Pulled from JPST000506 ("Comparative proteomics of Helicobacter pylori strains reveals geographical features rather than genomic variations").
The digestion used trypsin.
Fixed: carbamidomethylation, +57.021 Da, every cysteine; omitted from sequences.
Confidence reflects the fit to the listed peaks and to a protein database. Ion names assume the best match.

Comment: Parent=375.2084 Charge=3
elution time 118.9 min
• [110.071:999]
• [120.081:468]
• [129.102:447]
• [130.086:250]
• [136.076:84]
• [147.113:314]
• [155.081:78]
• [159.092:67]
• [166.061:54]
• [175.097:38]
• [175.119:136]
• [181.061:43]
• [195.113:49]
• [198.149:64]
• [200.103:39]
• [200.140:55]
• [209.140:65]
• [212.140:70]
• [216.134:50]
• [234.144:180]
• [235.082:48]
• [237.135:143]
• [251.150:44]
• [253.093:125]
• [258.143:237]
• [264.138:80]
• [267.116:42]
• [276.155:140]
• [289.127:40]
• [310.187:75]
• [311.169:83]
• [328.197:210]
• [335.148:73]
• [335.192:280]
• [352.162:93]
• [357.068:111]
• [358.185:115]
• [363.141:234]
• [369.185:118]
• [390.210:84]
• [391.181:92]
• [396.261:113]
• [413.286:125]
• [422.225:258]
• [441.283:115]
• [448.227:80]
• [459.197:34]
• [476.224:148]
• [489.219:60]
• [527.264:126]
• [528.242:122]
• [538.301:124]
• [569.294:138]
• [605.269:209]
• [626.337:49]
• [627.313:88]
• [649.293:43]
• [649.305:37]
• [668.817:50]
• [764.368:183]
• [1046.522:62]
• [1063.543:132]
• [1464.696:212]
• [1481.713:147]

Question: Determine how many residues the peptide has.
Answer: Peptide length = 10 residues.

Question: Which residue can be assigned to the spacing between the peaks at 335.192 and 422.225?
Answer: The gap is 87.033, which matches serine (S), residue mass 87.032.

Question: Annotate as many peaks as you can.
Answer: 147.113 (y1 +K); 234.144 (y2 +S); 335.192 (y3 +T); 422.225 (y4 +S); 569.294 (y5 +F); 200.140 (b2 +KA); 328.197 (b3 +Q); 441.283 (b4 +I); 129.102 (y1-H2O); 130.086 (y1-NH3); 216.134 (y2-H2O); 159.092 (y3-H2O^2); 310.187 (b3-H2O); 311.169 (b3-NH3); 212.140 (b4-H2O^2); 538.301 (b5-NH3); 413.286 (a4); 120.081 (immonium F)

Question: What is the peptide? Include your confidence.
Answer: KAQINFSTSK [0.99]

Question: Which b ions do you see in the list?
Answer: b2, b3 and b4.